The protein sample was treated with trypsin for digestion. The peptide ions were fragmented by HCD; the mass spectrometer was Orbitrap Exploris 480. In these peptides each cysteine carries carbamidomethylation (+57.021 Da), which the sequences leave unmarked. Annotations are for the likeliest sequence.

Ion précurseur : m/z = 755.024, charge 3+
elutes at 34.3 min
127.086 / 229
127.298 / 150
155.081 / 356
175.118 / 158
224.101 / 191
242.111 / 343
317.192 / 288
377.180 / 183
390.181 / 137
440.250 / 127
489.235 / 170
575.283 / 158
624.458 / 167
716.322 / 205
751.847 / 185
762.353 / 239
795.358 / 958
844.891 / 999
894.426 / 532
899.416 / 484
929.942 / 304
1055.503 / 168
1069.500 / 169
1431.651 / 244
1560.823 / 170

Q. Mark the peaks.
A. a2 127.086, b2 155.081, y1 175.118, b3-H2O 224.101, b3 242.111, y3 317.192, y5 489.235, b6 575.283, y13++ 716.322, y14++ 751.847, y7 762.353, y15++ 795.358, y16++ 844.891, y17++ 894.426, y8 899.416, y18++ 929.942, y10 1069.500, y13 1431.651

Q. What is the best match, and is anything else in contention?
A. GPSYAVVSACTTGLHCIGDAAR
Assignment confidence: 99%